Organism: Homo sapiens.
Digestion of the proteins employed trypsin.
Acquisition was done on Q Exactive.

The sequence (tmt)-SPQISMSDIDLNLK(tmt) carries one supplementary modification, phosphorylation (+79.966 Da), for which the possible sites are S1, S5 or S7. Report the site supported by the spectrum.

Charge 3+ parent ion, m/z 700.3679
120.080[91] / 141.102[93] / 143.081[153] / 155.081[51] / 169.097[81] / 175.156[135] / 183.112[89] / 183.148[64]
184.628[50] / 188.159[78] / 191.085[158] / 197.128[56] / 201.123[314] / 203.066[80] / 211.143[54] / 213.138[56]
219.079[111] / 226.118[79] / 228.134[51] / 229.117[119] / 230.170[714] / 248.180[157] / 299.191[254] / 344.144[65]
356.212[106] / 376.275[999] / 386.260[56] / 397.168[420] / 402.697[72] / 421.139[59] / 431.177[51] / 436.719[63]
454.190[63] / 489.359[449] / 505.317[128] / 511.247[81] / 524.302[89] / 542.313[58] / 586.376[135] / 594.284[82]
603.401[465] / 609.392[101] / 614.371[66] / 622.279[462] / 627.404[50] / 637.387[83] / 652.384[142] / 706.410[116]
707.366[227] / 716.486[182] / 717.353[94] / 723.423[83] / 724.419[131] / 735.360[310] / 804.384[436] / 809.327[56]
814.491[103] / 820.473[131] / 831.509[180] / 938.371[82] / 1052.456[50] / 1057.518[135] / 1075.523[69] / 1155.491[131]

With the modification at S1, the peptide reads (tmt)-S(ph)PQISMSDIDLNLK(tmt). Putting the modification on S1 matches b1+ at 397.168, b3+ at 622.279 and b4+ at 735.360; putting it on S5 does not. The modification must be on S1, not on S7, to fit b1+ at 397.168, b3+ at 622.279 and b4+ at 735.360.

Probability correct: 99%
Peak identities: 183.112 -> int(IS-H2O); 191.085 -> int(SM-CO); 201.123 -> int(IS); 203.066 -> int(SD); 219.079 -> int(SM); 226.118 -> int(PQ); 228.134 -> int(LN); 229.117 -> int(DI); 230.170 -> tag ion; 344.144 -> int(DID); 376.275 -> y1+; 397.168 -> b1+; 421.139 -> int(SMSD); 431.177 -> int(SDID); 489.359 -> y2+; 524.302 -> b3-H3PO4+; 586.376 -> y3-NH3+; 594.284 -> a3+; 603.401 -> y3+; 622.279 -> b3+; 637.387 -> b4-H3PO4+; 707.366 -> a4+; 716.486 -> y4+; 717.353 -> b4-H2O+; 724.419 -> b5-H3PO4+; 735.360 -> b4+; 804.384 -> b5-H2O+; 814.491 -> y5-NH3+; 831.509 -> y5+; 1057.518 -> b8-H3PO4+; 1155.491 -> b8+